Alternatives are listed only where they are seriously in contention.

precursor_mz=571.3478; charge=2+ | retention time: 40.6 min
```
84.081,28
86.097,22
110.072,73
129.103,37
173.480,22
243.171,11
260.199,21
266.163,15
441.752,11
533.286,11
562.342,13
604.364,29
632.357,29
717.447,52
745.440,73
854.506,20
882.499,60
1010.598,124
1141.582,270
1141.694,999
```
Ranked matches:
  RQTFVIHKL [99%]
Modifications: none | Calculated monoisotopic mass: 1140.6768 Da | Precursor mass error: +3.7 ppm | Explained intensity: 82% | Cleavages seen: 5 of 8 | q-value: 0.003 | Measured neutral mass: 1140.681 Da
Peak assignments: 260.20 is y2; 533.29 is b4; 632.36 is b5; 745.44 is b6; 882.50 is b7; 441.75 is b7++; 1010.60 is b8; 243.17 is y2-NH3; 604.36 is a5; 717.45 is a6; 854.51 is a7; 562.34 is parent-H2O++; 1141.69 is parent; 84.08 is Imm-K-NH3; 86.10 is Imm-L/I; 110.07 is Imm-H

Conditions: Derived from Homo sapiens. Sample details: run type: fraction series; strain: SK-N-MC expressing HLA-A*02:01; material: cells; health: Ewing sarcoma; treatment: untreated; extract: HLA class I peptides (bb7.2 immunoprecipitation); fraction: 9. Digestion: none; peptides measured without protease treatment. Mass spectrometer: Orbitrap Fusion.